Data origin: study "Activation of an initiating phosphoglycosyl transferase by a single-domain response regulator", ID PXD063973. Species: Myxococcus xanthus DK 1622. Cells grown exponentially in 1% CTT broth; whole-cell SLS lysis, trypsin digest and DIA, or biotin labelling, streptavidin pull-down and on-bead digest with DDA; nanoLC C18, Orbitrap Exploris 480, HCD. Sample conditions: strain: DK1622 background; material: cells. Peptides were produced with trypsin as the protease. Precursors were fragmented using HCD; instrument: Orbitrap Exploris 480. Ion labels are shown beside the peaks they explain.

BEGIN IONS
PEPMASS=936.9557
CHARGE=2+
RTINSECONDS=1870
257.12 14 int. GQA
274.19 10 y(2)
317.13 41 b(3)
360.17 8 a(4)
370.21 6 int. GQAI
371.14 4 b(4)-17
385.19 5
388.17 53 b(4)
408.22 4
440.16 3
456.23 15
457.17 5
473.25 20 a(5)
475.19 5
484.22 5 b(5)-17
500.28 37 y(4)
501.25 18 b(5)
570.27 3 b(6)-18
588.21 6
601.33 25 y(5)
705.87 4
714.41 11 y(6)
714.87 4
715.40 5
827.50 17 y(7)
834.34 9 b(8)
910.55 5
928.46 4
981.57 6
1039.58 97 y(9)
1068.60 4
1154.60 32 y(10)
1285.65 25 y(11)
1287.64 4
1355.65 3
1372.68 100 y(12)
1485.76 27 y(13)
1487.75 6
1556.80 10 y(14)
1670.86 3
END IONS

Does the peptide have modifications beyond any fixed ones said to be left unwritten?
No, none.

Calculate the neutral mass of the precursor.
Computed: 1871.897 Da. Method: (m/z − 1.00728) × 2.

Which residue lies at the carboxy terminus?
The residue is arginine (R).

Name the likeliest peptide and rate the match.
1. MGQAISMDPDLLTPEVR [high, 90%]

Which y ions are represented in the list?
y2, y4, y5, y6, y7, y9, y10, y11, y12, y13 and y14.

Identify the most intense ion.
m/z: 1372.68 | Ion: y(12) | Description: the last 12 residues (SMDPDLLTPEVR), charge 1+